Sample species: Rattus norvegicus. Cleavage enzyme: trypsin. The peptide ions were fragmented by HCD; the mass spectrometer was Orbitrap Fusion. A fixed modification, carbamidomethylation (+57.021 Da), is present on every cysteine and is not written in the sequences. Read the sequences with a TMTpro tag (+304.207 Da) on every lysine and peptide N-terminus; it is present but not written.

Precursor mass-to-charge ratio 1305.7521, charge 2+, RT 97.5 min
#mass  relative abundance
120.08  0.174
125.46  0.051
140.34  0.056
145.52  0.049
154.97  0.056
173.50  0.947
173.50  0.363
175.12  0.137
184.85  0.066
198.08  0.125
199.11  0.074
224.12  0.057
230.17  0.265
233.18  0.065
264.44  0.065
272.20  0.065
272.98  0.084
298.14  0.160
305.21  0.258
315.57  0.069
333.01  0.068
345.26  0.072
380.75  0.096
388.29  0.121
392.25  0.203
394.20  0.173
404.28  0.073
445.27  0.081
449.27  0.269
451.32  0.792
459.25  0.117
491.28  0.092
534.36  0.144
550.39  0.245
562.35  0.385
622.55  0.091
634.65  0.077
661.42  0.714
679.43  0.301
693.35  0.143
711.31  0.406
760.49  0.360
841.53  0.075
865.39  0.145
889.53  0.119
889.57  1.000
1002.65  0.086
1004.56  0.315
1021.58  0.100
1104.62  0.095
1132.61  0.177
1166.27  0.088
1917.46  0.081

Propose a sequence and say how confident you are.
{"SGLVVEDQLFDTLPLEVK": 0.99}

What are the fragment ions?
120.08 imm F, 305.21 intact tag, 392.25 b1, 449.27 b2, 451.32 y1, 534.36 a3, 550.39 y2, 562.35 b3, 661.42 b4, 679.43 y3, 760.49 b5, 889.53 b6, 889.57 y5, 1002.65 y6, 1004.56 b7, 1104.62 a8, 1132.61 b8

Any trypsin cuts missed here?
No missed sites.

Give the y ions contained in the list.
y1, y2, y3, y5 and y6.